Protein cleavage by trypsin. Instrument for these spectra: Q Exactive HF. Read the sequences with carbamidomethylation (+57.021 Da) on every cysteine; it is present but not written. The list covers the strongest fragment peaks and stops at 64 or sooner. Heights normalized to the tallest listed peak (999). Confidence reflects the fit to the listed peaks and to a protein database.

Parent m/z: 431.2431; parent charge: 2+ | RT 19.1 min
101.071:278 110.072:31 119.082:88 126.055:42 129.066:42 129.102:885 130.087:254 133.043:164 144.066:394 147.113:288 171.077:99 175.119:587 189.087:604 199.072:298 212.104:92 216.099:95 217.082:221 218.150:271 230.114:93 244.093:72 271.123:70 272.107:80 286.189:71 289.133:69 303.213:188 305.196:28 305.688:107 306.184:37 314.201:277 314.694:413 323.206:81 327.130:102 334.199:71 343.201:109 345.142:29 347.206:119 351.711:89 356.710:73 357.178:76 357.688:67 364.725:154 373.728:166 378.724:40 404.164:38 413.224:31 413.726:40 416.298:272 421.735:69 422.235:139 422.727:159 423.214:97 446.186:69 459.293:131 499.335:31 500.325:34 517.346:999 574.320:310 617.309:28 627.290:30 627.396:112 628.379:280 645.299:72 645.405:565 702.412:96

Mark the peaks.
175.119 y(1) +R; 303.213 y(2) +K; 416.298 y(3) +L; 517.346 y(4) +T; 645.405 y(5) +Q; 323.206 y(5)^2+; 373.728 y(6)^2+ +T; 217.082 b(2) +DT; 345.142 b(3) +Q; 446.186 b(4) +T; 286.189 y(2)-NH3; 499.335 y(4)-H2O; 500.325 y(4)-NH3; 627.396 y(5)-H2O; 628.379 y(5)-NH3; 314.201 y(5)-H2O^2+; 314.694 y(5)-NH3^2+; 364.725 y(6)-H2O^2+; 199.072 b(2)-H2O; 327.130 b(3)-H2O; 189.087 a(2); 422.235 precursor-H2O^2+; 422.727 precursor-NH3^2+; 212.104 int TQ-H2O; 230.114 int TQ; 101.071 immonium Q

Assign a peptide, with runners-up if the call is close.
DTQTLKR
How sure: almost certain

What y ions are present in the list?
y1, y2, y3, y4, y5 and y6.